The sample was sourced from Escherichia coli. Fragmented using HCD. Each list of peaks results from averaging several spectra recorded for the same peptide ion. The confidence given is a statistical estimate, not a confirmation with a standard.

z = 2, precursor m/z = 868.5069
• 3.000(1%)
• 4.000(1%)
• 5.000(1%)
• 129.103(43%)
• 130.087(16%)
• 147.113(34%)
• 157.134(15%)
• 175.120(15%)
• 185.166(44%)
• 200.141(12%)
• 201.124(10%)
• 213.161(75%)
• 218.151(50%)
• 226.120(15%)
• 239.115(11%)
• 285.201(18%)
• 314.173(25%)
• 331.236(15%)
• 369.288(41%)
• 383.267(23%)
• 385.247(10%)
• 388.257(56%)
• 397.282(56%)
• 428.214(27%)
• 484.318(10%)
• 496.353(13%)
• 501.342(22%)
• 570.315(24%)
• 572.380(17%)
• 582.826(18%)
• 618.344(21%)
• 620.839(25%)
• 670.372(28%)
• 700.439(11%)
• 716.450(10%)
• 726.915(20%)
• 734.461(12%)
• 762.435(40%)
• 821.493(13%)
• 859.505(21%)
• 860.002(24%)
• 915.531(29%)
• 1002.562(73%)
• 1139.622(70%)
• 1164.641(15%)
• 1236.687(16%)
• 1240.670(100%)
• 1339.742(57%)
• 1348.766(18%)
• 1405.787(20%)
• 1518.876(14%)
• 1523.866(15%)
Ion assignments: y1 = 147.113; y2 = 218.151; y3 = 331.236; y4 = 388.257; y5 = 501.342; y6 = 572.380; y7 = 700.439; y9 = 915.531; y10 = 1002.562; y11 = 1139.622; y11++ = 570.315; y12 = 1240.670; y12++ = 620.839; y13 = 1339.742; y13++ = 670.372; y14++ = 726.915; y15 = 1523.866; y15++ = 762.435; b2 = 213.161; b4 = 397.282; b5 = 496.353; b7 = 734.461; b8 = 821.493; b11 = 1164.641; b11++ = 582.826; b12++ = 618.344; b13 = 1348.766; b14 = 1405.787; b15 = 1518.876; y1-H2O = 129.103; y1-NH3 = 130.087; y2-H2O = 200.141; y2-NH3 = 201.124; y5-NH3 = 484.318; b7-H2O = 716.450; a2 = 185.166; a4 = 369.288; parent-H2O++ = 859.505; parent-NH3++ = 860.002; internal TH = 239.115; internal VAIV = 383.267; internal AIVT = 385.247
Possible sequences:
1. LVAIVTHSSQQALGLAK (99%)
Calculated mass: 1734.9992 Da
Explained intensity: 90%
Order taken from the database: L1-V2, S9-Q10